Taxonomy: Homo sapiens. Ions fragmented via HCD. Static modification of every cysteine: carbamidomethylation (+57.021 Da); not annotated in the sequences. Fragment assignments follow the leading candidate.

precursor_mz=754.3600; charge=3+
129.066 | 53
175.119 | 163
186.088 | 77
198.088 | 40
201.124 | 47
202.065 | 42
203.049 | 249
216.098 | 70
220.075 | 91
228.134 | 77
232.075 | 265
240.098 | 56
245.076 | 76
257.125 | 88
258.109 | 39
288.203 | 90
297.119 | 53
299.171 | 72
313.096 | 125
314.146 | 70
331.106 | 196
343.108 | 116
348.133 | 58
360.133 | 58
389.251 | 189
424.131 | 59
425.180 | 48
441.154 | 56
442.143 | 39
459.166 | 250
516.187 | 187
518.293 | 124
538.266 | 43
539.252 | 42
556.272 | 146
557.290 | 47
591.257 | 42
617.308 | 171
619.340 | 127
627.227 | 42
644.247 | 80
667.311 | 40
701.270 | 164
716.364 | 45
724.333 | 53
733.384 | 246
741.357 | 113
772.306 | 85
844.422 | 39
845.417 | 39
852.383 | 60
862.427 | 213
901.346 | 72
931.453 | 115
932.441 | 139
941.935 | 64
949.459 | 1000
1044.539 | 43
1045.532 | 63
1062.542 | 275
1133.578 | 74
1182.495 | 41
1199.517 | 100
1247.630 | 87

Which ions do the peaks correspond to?
175.119  y1
288.203  y2
389.251  y3
518.293  y4
619.340  y5
733.384  y6
862.427  y7
949.459  y8
1062.542  y9
1133.578  y10
1247.630  y11
203.049  b1
331.106  b2
459.166  b3
516.187  b4
644.247  b5
701.270  b6
772.306  b7
901.346  b8
1199.517  b11
716.364  y6-NH3
844.422  y7-H2O
931.453  y8-H2O
932.441  y8-NH3
1044.539  y9-H2O
313.096  b2-H2O
441.154  b3-H2O
442.143  b3-NH3
1182.495  b11-NH3
129.066  GA internal
186.088  QG internal
198.088  NT-H2O internal
201.124  IS internal
216.098  NT internal
228.134  IN internal
240.098  GAE-H2O internal
257.125  QQ internal
258.109  GAE internal
299.171  INA internal
314.146  QQG internal

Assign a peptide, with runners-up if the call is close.
[Acetyl]-CQQGQGAEINAISENTETLR (probable)